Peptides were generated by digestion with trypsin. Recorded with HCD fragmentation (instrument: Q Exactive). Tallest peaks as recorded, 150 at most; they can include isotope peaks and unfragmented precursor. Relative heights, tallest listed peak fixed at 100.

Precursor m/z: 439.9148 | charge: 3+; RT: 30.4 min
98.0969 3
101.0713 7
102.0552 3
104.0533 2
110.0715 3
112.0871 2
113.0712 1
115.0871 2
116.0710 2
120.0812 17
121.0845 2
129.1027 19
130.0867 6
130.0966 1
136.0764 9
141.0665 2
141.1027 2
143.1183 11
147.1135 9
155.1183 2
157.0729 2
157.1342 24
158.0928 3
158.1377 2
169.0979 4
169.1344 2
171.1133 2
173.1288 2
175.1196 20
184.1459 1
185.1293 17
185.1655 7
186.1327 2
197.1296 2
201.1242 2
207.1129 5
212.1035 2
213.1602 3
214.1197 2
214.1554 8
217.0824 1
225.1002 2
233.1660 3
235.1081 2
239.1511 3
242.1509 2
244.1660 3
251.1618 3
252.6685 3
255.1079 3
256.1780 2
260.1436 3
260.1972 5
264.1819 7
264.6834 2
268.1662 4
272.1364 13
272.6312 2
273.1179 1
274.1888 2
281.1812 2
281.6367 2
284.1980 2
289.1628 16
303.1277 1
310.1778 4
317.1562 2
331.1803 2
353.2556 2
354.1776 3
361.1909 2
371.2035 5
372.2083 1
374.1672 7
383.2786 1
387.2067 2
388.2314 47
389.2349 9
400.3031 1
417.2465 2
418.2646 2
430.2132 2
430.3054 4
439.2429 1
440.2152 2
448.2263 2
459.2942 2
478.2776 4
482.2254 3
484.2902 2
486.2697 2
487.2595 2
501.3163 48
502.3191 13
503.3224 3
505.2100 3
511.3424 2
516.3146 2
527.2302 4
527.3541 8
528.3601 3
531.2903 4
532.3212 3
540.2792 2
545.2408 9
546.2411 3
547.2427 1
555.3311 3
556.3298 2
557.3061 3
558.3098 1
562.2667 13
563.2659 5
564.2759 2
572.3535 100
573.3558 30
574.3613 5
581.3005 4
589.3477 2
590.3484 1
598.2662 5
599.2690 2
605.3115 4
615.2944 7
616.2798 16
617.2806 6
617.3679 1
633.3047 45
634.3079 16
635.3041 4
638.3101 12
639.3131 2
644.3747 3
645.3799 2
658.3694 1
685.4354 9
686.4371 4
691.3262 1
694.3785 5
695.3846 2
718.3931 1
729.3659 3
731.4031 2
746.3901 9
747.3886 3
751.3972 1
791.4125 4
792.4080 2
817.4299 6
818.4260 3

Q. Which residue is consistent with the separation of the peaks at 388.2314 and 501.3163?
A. The observed gap, 113.0849, agrees with the residue mass of leucine or isoleucine (L/I), 113.0841.

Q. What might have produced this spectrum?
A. KMTSNALALVNR 0.99

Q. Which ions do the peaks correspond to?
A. 104.0533 immonium M | 112.0871 immonium R-NH3 | 157.1342 internal-AL-CO | 158.0928 y1-NH3 | 158.1377 internal-AL-CO M+1 | 175.1196 y1 | 185.1293 internal-AL | 185.1655 internal-LV-CO | 186.1327 internal-AL M+1 | 213.1602 internal-LV | 214.1197 internal-VN | 251.1618 y4^2 | 255.1079 internal-SNA-H2O | 260.1436 b2 | 272.1364 y2-NH3 | 272.6312 b5-H2O^2 | 273.1179 internal-SNA | 281.6367 b5^2 | 284.1980 internal-ALV | 289.1628 y2 | 317.1562 b6^2 | 361.1909 b3 | 371.2035 y3-NH3 | 372.2083 y3-NH3 M+1 | 374.1672 internal-TSNA | 388.2314 y3 | 389.2349 y3 M+1 | 430.2132 b4-H2O | 448.2263 b4 | 484.2902 y4-NH3 | 501.3163 y4 | 502.3191 y4 M+1 | 503.3224 y4 M+2 | 545.2408 b5-NH3 | 546.2411 b5-NH3 M+1 | 547.2427 b5-NH3 M+2 | 555.3311 y5-NH3 | 556.3298 y5-NH3 M+1 | 562.2667 b5 | 563.2659 b5 M+1 | 572.3535 y5 | 573.3558 y5 M+1 | 574.3613 y5 M+2 | 605.3115 a6 | 615.2944 b6-H2O | 616.2798 b6-NH3 | 617.2806 b6-NH3 M+1 | 633.3047 b6 | 634.3079 b6 M+1 | 685.4354 y6 | 686.4371 y6 M+1 | 718.3931 a7 | 729.3659 b7-NH3 | 746.3901 b7 | 747.3886 b7 M+1 | 817.4299 b8 | 818.4260 b8 M+1
Likely co-fragmented peptide: FSLGGVNGK (2+), giving 147.1135 y1 | 235.1081 b2 | 417.2465 y4 | 531.2903 y6 | 644.3747 y7 | 731.4031 y8